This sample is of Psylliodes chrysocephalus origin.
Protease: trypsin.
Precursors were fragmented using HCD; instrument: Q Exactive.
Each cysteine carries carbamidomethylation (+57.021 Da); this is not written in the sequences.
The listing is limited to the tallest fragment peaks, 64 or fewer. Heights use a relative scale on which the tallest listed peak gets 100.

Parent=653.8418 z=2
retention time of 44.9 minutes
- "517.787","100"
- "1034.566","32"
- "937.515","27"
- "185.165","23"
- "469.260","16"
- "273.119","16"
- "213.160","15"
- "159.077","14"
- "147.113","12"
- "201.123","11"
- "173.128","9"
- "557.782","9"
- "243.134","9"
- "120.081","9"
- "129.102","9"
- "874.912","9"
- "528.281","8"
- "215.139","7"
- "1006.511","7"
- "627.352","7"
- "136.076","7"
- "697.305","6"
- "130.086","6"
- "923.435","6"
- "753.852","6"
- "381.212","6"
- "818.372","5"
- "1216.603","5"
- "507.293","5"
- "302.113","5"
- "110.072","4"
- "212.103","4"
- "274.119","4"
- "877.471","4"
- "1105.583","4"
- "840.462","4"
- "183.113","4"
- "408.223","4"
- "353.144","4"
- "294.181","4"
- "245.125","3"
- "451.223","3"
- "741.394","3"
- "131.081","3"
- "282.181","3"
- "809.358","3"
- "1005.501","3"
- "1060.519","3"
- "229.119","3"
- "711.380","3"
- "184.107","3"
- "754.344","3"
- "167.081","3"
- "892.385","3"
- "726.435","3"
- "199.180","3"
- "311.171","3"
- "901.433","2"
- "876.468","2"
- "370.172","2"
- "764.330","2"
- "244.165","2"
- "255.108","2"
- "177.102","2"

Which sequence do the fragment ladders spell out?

Charge 2+ and m/z 653.8418 put the neutral mass of the precursor at 1305.669 Da.

y ladder, read from the C-terminal end, beginning with water plus a proton (19.018):
y1 147.113: +128.095 = K
y2 294.181: +147.068 = F
y3 381.212: +87.031 = S
y4 528.281: +147.069 = F
y5 627.352: +99.071 = V
y7 840.462: +213.110 = perhaps G + R, or N + V (order unknown)
y8 937.515: +97.053 = P
y9 1034.566: +97.051 = P
From the last y ion to the intact peptide (MH+): 272.11 = a stretch of undetermined residues

b series, N-terminal residue first, counted from a proton (1.007):
b2 159.077: +158.070 = perhaps A + S, or G + T (order unknown)
b3 273.119: +114.042 = N
b4 370.172: +97.053 = P

That gives {158.070}NPP{213.110}VFSFK; these steps do not settle the rest.

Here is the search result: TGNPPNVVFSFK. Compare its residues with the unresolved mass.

158.070 Da is TG, whose residues add up to 158.069.
213.110 Da is NV, whose residues add up to 213.111.
The whole peptide comes to 1305.672 Da, against 1305.669 measured.

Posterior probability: 99%
Interpreted peaks: 517.787 y9²⁺, 1034.566 y9, 937.515 y8, 469.260 y8²⁺, 273.119 b3, 159.077 b2, 147.113 y1, 120.081 imm(F), 129.102 y1-H2O, 528.281 y4, 627.352 y5, 130.086 y1-NH3, 381.212 y3, 507.293 int(PPNVV), 212.103 int(NP), 840.462 y7, 408.223 int(PPNV), 353.144 b4-NH3, 294.181 y2, 245.125 a3, 131.081 a2, 184.107 int(NP-CO), 311.171 int(PNV), 370.172 b4, 255.108 b3-H2O